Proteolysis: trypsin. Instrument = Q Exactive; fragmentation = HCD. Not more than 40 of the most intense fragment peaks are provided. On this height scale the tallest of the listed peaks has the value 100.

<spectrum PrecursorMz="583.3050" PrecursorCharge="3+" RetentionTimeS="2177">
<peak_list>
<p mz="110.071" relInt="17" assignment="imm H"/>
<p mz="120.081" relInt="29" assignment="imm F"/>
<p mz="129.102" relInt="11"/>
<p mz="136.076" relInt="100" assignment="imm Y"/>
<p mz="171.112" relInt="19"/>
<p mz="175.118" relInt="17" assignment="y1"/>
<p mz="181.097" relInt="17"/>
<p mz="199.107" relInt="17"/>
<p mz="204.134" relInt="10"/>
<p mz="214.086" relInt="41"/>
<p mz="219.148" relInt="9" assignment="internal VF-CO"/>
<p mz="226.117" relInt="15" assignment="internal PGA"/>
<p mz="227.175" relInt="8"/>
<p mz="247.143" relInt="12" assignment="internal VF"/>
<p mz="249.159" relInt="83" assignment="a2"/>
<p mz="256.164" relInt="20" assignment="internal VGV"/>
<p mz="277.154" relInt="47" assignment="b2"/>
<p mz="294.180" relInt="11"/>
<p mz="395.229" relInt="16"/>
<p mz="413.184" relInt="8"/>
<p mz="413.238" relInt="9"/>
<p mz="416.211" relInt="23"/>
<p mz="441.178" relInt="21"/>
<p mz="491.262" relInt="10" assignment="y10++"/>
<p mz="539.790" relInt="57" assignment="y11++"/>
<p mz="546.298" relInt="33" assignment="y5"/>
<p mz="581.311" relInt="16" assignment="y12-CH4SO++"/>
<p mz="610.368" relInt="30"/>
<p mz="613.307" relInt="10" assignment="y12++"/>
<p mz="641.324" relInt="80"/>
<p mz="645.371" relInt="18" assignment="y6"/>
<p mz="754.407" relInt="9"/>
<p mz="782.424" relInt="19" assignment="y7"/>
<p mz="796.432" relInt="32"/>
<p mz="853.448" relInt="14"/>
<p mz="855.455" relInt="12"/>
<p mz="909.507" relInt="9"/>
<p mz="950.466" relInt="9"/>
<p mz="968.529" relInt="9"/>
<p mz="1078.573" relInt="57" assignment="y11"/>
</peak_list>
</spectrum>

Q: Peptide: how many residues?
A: Residues: 16.

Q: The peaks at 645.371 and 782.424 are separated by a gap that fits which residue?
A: They sit 137.053 apart, and that matches histidine (H) (residue mass 137.059).

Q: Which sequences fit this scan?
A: YLVFM[Oxidation]PGAAHVGVSQR
Reliability: 99%

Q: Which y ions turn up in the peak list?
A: y1, y5, y6, y7, y10, y11 and y12.

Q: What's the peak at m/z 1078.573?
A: m/z 1078.573 is y11: the last 11 residues (PGAAHVGVSQR), charge 1+.

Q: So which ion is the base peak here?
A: The annotation at m/z 136.076 is imm Y, which stands for the immonium ion of tyrosine.

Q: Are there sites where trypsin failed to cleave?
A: Zero.